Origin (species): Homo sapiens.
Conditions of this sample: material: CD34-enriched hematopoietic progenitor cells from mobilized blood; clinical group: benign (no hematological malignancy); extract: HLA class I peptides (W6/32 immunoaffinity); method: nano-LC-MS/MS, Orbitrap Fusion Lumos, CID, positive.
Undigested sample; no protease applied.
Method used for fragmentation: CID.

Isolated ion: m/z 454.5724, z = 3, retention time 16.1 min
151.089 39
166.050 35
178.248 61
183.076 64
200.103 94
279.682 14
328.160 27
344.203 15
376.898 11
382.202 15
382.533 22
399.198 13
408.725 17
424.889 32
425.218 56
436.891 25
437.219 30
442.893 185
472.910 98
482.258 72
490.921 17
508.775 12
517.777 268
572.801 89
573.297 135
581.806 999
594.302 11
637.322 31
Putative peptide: AQQAFEEARRR [0.99]
Modified residues: none
Precursor mass error: -0.5 ppm
Share of listed intensity explained: 75%
Protein's organism: Homo sapiens
Neutral mass: 1360.695 Da
Stretches of unproven order: A1-Q2, A8-R10
Peak identities:
* 183.076 = b2-NH3
* 200.103 = b2
* 279.682 = y4(2+)
* 328.160 = b3
* 344.203 = y5(2+)
* 399.198 = b4
* 408.725 = y6(2+)
* 482.258 = y7(2+)
* 508.775 = y8-H2O(2+)
* 517.777 = y8(2+)
* 572.801 = y9-H2O(2+)
* 573.297 = y9-NH3(2+)
* 581.806 = y9(2+)
* 594.302 = b10(2+)
* 637.322 = y10-NH3(2+)